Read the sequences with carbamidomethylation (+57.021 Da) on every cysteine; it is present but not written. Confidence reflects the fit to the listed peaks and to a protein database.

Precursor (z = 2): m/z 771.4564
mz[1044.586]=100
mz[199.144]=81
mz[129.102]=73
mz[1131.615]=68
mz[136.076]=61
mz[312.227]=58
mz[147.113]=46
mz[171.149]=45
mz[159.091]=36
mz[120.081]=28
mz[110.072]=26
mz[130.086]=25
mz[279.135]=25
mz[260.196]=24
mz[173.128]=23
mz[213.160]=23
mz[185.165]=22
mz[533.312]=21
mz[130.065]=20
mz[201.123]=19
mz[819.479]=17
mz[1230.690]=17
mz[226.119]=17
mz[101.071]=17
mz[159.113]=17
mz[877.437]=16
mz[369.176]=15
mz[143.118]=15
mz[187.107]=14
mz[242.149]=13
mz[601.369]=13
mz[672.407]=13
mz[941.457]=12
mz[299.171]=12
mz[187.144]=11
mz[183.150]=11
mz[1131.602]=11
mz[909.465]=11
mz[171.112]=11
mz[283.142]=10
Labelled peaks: 1044.586: y10; 199.144: b2; 129.102: y1-H2O; 1131.615: y11; 312.227: b3; 147.113: y1; 171.149: a2; 120.081: imm. F; 130.086: y1-NH3; 213.160: internal VL; 185.165: internal VL-CO; 819.479: y8; 1230.690: y12; 226.119: internal PQ; 101.071: imm. Q; 159.113: internal VS-CO; 143.118: internal GL-CO; 187.107: internal VS; 242.149: internal AGL; 601.369: y6; 672.407: y7; 299.171: internal LNA; 171.112: internal GL
Top hit: VVLVSPQFAGLNAVK
Confidence in the match: 99%
Not ruled out: -
Modified residues: none
Elemental formula: C72H120N18O19
Monoisotopic mass: 1540.8977 Da
Mass error: +0.3 ppm
Intensity explained: 68%
Measured neutral mass: 1540.898 Da
Order not fixed by the main ion series: P6-Q7, G10-V14

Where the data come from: The sample was digested using trypsin. Fragment peaks have been charge-reduced to 1+ wherever their charge could be determined.